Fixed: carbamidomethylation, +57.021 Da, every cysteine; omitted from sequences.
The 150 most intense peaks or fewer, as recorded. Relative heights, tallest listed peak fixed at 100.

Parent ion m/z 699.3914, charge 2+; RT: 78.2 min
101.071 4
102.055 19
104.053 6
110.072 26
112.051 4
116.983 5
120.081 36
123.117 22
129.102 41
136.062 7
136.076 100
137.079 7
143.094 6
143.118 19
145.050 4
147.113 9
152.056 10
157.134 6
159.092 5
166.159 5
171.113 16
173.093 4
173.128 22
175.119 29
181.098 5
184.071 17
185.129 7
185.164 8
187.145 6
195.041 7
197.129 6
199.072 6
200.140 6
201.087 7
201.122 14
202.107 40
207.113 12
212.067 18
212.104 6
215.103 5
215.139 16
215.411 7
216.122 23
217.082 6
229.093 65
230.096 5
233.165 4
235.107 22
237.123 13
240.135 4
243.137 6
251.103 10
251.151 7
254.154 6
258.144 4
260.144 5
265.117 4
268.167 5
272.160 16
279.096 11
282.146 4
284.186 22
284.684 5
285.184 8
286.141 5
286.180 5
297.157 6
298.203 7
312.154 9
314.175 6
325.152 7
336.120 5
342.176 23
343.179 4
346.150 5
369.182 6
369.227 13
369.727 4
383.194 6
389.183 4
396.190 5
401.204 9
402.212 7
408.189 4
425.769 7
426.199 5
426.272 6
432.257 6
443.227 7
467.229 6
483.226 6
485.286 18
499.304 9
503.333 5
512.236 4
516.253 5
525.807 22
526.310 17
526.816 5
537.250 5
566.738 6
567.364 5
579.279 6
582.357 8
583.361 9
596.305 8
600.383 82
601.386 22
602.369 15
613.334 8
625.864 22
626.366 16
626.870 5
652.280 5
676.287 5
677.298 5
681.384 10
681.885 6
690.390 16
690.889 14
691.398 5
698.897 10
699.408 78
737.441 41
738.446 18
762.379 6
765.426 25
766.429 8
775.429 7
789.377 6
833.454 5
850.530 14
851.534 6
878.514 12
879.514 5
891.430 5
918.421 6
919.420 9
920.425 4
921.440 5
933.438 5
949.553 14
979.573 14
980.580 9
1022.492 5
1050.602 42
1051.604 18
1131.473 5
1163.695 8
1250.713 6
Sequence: YALTAIYGIGLSR
Chance of being right: 99%
Modified residues: none
Theoretical neutral mass: 1396.7715 Da
Intensity explained: 23%
Backbone bonds with an ion: 8 of 12
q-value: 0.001
Source protein: Small ribosomal subunit protein uS13c (rps13, D1J733)
Protein positions: 17-29
Measured neutral mass: 1396.768 Da
Identified fragments: 136.076 Imm-Y, 137.079 Imm-Y isotope, 175.119 y1, 207.113 a2, 235.107 b2, 268.167 internal-ALT-H2O, 286.180 internal-ALT, 432.257 y4, 525.807 y10++, 526.310 y10++ isotope, 526.816 y10++ 2nd isotope, 582.357 y11++, 602.369 y6, 690.390 precursor-H2O++, 690.889 precursor-H2O++ isotope, 765.426 y7, 766.429 y7 isotope, 878.514 y8, 879.514 y8 isotope, 949.553 y9, 1050.602 y10, 1051.604 y10 isotope, 1163.695 y11

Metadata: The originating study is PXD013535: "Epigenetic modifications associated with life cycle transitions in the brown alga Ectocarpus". This sample is of Ectocarpus siliculosus origin. Conditions of this sample: strain: Ec32; material: histones from isolated nuclei; extract: acid-extracted histones, SDS-PAGE gel band, protease digest. Digestion of the proteins employed trypsin. Recorded with HCD fragmentation (instrument: Q Exactive HF-X).